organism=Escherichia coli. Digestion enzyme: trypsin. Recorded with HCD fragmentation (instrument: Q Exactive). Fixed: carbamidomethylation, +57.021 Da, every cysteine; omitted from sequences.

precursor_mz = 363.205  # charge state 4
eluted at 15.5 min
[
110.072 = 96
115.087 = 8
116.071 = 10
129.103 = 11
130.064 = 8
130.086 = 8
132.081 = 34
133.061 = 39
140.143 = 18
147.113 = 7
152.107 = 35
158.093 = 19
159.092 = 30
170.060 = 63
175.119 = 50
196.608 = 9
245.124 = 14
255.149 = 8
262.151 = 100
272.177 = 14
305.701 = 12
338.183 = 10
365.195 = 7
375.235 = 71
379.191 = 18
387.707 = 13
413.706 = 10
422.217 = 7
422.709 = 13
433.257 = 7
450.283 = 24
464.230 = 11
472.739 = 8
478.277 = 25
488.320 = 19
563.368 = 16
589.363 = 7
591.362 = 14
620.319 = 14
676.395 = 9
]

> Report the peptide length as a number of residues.
Residue count: 12.

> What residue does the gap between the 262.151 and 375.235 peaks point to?
Spacing 113.084 -> leucine or isoleucine (L/I), residue mass 113.084.

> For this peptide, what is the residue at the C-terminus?
R, that is, arginine.

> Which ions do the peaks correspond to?
175.12 y1 +R | 262.15 y2 +S | 375.24 y3 +L | 488.32 y4 +L | 589.36 y5 +T | 676.40 y6 +S | 387.71 b6 2+ | 158.09 y1-NH3 | 245.12 y2-NH3 | 422.22 b7-H2O 2+ | 472.74 b8-H2O 2+ | 272.18 a2 | 338.18 int. LHS | 110.07 imm(H) | 159.09 imm(W)

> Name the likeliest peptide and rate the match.
WLHSLHSTLLSR 0.99

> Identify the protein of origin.
NADH-quinone oxidoreductase subunit G (nuoG, Q8XCX2), residues 651 to 662.